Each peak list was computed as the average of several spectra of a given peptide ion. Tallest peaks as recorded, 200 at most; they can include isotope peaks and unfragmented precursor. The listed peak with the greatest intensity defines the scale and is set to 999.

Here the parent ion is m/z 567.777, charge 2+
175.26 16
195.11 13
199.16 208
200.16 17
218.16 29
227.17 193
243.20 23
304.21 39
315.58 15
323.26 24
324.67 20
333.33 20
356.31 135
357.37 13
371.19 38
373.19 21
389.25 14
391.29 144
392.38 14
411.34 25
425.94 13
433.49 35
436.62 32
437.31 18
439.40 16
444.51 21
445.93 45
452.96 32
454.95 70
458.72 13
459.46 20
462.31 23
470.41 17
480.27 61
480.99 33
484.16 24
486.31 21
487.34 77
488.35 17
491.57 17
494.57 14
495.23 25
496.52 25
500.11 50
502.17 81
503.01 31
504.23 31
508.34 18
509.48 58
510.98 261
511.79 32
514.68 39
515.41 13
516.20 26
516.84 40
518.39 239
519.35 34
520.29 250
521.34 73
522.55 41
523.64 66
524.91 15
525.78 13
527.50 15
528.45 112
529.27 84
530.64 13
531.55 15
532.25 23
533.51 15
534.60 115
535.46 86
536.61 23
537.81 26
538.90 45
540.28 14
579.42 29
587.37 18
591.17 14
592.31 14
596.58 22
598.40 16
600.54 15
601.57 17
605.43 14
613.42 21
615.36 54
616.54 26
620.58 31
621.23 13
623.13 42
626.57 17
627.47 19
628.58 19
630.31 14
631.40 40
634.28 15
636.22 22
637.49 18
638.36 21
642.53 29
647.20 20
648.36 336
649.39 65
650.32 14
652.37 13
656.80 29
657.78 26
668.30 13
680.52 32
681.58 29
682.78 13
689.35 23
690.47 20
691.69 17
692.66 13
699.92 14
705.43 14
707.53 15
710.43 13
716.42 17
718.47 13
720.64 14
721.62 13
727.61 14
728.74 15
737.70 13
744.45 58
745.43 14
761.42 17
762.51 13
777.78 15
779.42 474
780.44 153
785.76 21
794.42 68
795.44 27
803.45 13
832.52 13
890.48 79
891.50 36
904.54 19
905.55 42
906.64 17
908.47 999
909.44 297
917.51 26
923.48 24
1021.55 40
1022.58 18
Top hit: LLEMQESER (prob. 99%)
Mods: none; Formula: C46H79N13O18S; Calculated monoisotopic mass: 1133.5387 Da; Explained intensity: 50%; Backbone bonds with an ion: 7 of 8
Annotation: 199.16 = a2, 227.17 = b2, 304.21 = y2, 356.31 = b3, 357.37 = b3 isotope, 391.29 = y3, 392.38 = y3 isotope, 487.34 = b4, 488.35 = b4 isotope, 520.29 = y4, 521.34 = y4 isotope, 615.36 = b5, 616.54 = b5 isotope, 648.36 = y5, 649.39 = y5 isotope, 744.45 = b6, 745.43 = b6 isotope, 779.42 = y6, 780.44 = y6 isotope, 890.48 = y7-H2O, 908.47 = y7, 909.44 = y7 isotope, 1021.55 = y8, 1022.58 = y8 isotope

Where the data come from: Sample organism: Plasmodium falciparum. The experiment used CID for fragmentation. Fragments were measured at unit resolution, so match them within 0.5 m/z.